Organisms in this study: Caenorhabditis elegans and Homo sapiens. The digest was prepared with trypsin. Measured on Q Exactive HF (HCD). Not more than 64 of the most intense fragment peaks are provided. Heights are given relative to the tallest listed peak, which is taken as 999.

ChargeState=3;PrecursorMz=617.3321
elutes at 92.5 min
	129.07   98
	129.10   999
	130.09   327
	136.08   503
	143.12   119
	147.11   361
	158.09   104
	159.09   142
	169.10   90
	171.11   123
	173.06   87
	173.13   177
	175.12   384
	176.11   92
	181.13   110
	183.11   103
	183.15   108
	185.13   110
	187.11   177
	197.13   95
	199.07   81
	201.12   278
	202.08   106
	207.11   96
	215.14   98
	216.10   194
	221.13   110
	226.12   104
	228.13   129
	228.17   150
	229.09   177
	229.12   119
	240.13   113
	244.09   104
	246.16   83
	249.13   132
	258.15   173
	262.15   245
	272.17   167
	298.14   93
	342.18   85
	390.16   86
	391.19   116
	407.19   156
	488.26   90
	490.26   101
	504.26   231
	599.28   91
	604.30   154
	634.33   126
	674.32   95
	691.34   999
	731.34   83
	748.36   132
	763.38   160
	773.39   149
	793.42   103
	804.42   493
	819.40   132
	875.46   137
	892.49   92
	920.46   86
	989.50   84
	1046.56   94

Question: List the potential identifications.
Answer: KVPPPDLNNAISNVESR
Estimated probability: 0.99

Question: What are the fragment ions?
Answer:
175.12 y1
262.15 y2
391.19 y3
490.26 y4
604.30 y5
691.34 y6
804.42 y7
875.46 y8
989.50 y9
763.38 y14²⁺
228.17 b2
488.26 b9²⁺
1046.56 b10
158.09 y1-NH3
674.32 y6-NH3
342.18 int LNN
407.19 int PPPD